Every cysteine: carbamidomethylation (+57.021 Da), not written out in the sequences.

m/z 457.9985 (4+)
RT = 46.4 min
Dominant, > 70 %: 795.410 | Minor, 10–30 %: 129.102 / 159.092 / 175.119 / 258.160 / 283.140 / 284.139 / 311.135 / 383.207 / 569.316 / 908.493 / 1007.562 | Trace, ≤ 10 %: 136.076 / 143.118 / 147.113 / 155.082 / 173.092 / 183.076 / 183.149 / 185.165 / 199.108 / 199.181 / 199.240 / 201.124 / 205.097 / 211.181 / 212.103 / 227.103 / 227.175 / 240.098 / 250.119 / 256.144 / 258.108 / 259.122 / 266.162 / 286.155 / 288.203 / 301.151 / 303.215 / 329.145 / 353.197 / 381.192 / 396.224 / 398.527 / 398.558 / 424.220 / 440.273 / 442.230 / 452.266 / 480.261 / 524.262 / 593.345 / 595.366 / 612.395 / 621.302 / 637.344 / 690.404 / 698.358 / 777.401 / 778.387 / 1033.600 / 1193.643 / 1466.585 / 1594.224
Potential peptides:
#1 EAGAIPPWVIPEEHKR (confidence 0.99)
Monoisotopic mass: 1827.9632 Da
Matched intensity: 73%
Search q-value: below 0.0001
Observed mass: 1827.965 Da
Order not shown by the fragments: E1-G3
Assigned peaks: imm W at 159.092, a2 at 173.092, y1 at 175.119, b2-H2O at 183.076, internal-PE-CO at 199.108, internal-PE at 227.103, b3-H2O at 240.098, internal-PW-CO at 256.144, b3 at 258.108, internal-WV-CO at 258.160, internal-HK at 266.162, internal-PW at 284.139, internal-WV at 286.155, a4 at 301.151, y2 at 303.215, b4-H2O at 311.135, b4 at 329.145, internal-PPW at 381.192, internal-PWV at 383.207, b5-H2O at 424.220, y3 at 440.273, b5 at 442.230, internal-PPWV at 480.261, y4 at 569.316, internal-PPWVI at 593.345, internal-PEEHK at 621.302, y10-NH3^2 at 637.344, y5 at 698.358, y6-H2O at 777.401, y6-NH3 at 778.387, y6 at 795.410, y7 at 908.493, y8 at 1007.562, y9 at 1193.643

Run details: The sample comes from Schistosoma mansoni. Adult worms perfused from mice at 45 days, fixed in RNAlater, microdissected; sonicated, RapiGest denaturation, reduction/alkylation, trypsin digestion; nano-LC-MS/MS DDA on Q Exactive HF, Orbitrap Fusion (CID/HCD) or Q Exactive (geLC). Conditions of this sample: material: esophageal fragment; time: adult, 45 days after mouse infection. Proteolytic enzyme: trypsin.